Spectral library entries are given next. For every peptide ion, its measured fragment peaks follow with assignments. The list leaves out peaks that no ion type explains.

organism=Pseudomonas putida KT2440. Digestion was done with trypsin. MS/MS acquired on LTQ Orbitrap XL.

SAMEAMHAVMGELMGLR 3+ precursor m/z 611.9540
	131.081/1.000 <a2>
	159.076/0.473 <b2>
	175.118/0.113 <y1>
	209.103/0.129 <internal HA>
	345.223/0.253 <y3>
	476.264/0.478 <y4>
	589.352/0.224 <y5>
	607.319/0.228 <y11++>
	775.411/0.646 <y7>
	829.336/0.055 <b8>
	838.392/0.326 <y15++>
	838.893/0.372 <y15++ M+1>
	906.460/0.440 <y8>
	928.396/0.061 <b9>
	1005.518/0.349 <y9>
	1076.550/0.325 <y10>
Posterior probability: 0.99

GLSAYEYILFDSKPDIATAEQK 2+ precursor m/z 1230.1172
	258.145/0.061 <b3>
	275.174/0.052 <y2>
	475.250/0.058 <y4>
	576.297/0.187 <y5>
	647.335/0.180 <y6>
	760.417/0.106 <y7>
	766.338/0.116 <b7-H2O>
	784.346/0.261 <b7>
	897.431/0.321 <b8>
	972.500/1.000 <y9>
	1010.521/0.112 <b9>
	1187.619/0.611 <y11>
	1302.651/0.533 <y12>
	1449.715/0.819 <y13>
	1562.798/0.818 <y14>
	1675.892/0.249 <y15>
	1838.934/0.192 <y16>
Posterior probability: 0.99